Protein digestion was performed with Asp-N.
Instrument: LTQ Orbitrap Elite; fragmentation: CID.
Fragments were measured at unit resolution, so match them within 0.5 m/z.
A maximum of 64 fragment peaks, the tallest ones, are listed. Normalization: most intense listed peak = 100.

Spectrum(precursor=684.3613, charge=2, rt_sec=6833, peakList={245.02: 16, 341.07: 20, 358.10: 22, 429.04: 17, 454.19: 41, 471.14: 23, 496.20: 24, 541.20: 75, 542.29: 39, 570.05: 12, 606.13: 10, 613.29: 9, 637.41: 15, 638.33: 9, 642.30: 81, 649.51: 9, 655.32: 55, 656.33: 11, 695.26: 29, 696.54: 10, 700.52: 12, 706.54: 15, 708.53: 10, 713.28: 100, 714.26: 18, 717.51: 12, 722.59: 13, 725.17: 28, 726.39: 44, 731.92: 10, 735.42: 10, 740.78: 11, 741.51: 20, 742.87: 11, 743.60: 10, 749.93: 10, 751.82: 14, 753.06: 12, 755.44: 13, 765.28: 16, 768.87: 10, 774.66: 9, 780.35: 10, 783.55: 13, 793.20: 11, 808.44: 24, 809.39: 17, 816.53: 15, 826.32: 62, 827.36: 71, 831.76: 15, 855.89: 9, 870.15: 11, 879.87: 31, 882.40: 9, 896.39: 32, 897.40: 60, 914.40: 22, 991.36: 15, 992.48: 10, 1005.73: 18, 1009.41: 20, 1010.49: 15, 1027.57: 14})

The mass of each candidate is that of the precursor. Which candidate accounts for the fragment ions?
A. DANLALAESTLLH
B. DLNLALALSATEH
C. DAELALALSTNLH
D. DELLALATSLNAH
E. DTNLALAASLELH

Choice D, DELLALATSLNAH. Count of matched b and y ions: 1 for A, 1 for B, 3 for C, 17 for D and 1 for E.

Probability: 99%
Annotated peaks: 341.07 y3; 454.19 y4; 541.20 y5; 642.30 y6; 713.28 y7; 826.32 y8; 897.40 y9; 1010.49 y10; 245.02 b2; 358.10 b3; 471.14 b4; 655.32 b6; 726.39 b7; 827.36 b8; 914.40 b9; 1027.57 b10; 695.26 y7-H2O; 896.39 b9-H2O; 1009.41 b10-H2O; 656.33 b6 M+1; 714.26 y7 M+1